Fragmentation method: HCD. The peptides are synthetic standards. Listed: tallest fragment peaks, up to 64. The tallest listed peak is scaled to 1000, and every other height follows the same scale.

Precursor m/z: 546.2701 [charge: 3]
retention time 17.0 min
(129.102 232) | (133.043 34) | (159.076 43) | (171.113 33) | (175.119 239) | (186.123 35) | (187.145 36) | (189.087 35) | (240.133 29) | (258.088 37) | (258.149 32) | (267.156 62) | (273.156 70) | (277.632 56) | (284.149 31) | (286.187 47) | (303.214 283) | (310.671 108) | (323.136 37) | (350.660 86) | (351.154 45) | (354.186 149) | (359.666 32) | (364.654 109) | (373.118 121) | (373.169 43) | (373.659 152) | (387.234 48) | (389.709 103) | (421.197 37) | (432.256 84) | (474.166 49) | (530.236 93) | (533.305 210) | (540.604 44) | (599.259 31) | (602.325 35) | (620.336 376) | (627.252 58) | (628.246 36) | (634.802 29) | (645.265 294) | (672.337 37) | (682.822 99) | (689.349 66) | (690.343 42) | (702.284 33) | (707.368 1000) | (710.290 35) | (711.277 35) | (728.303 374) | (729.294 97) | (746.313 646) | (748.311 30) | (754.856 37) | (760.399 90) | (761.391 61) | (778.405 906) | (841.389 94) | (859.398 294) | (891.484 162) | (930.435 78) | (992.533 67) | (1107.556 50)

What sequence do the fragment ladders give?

The neutral mass calculated from the precursor m/z 546.2701 and charge 3+ is 1635.788 Da.

In the y series, reading runs from the C-terminus and begins at water plus a proton (19.018):
y1 175.119: +156.101 = R
y2 303.214: +128.095 = K
y3 432.256: +129.042 = E
y4 533.305: +101.049 = T
y5 620.336: +87.031 = S
y6 707.368: +87.032 = S
y7 778.405: +71.037 = A
y8 891.484: +113.079 = L/I
y9 992.533: +101.049 = T
y10 1107.556: +115.023 = D
From the final y ion to the full peptide (MH+): 529.24 = residues left unassigned

From the N-terminus, the b series, with one proton (1.007) as its origin:
b2 186.123: +185.116 = a gap (could be G + K, in either order)
b3 273.156: +87.033 = S
b5 530.236: +257.080 = a gap (could be C(+57.02) + P, in either order)
b6 645.265: +115.029 = D
b7 746.313: +101.048 = T
b8 859.398: +113.085 = L/I
b9 930.435: +71.037 = A

Reading, N- to C-terminus: {185.116}S{257.080}DTLASSTEKR (unresolved stretches are given as masses). Each L may be isoleucine.

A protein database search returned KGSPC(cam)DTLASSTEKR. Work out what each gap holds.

KG weighs 185.116, for the gap of 185.116.
PC(cam) weighs 257.083, for the gap of 257.080.
Total: 1635.789 Da calculated, 1635.788 Da from the precursor.

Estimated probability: 0.99
Assigned peaks:
133.043  imm. C(cam)
159.076  int AS
175.119  y1
186.123  b2
189.087  int ST
258.088  int PC(cam)
258.149  y4-H2O²⁺
267.156  y4²⁺
273.156  b3
286.187  y2-NH3
303.214  y2
310.671  y5²⁺
323.136  b6²⁺
354.186  y6²⁺
364.654  b7-H2O²⁺
373.118  int PC(cam)D
373.659  b7²⁺
389.709  y7²⁺
421.197  b8-H2O²⁺
432.256  y3
474.166  int PC(cam)DT
530.236  b5
533.305  y4
602.325  y5-H2O
620.336  y5
627.252  b6-H2O
628.246  b6-NH3
645.265  b6
682.822  y12²⁺
689.349  y6-H2O
690.343  y6-NH3
707.368  y6
728.303  b7-H2O
729.294  b7-NH3
746.313  b7
754.856  y14²⁺
760.399  y7-H2O
778.405  y7
841.389  b8-H2O
859.398  b8
891.484  y8
930.435  b9
992.533  y9
1107.556  y10